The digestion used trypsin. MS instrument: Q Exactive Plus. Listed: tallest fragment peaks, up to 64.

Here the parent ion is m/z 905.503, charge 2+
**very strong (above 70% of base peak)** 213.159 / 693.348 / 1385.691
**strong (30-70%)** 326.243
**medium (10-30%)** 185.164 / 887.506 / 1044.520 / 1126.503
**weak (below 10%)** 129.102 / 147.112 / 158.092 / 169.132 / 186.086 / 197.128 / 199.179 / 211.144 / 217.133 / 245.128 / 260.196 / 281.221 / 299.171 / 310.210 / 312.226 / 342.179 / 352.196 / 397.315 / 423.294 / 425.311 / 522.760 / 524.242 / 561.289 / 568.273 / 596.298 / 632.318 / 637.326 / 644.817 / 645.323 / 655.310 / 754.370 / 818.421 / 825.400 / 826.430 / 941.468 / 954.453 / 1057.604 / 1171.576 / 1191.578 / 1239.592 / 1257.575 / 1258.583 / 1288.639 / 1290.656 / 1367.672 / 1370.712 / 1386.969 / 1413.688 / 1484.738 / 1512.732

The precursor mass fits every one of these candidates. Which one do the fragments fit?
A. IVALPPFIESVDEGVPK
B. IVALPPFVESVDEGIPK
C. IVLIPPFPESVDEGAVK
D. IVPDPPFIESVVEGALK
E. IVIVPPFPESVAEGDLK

Choose E, IVIVPPFPESVAEGDLK. Ion matches (b and y): 2 for A, 2 for B, 4 for C, 4 for D and 16 for E.

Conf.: 99%
Assigned peaks: y13++ at 693.348, y13 at 1385.691, b2 at 213.159, b3 at 326.243, a2 at 185.164, y10 at 1044.520, y12 at 1288.639, y2 at 260.196, b4 at 425.311, int. VIV at 312.226, a4 at 397.315, y1 at 147.112, y13-H2O at 1367.672, y11 at 1191.578, y1-H2O at 129.102, int. PPF at 342.179, y11++ at 596.298, int. PPFPE at 568.273, y12++ 13C at 645.323, int. PPFPES at 655.310, int. VP at 197.128, y10++ at 522.760, y6 at 632.318, y12++ at 644.817, y8 at 818.421, y5 at 561.289, int. PF-CO at 217.133, int. IVP at 310.210, int. PF at 245.128, int. VP-CO at 169.132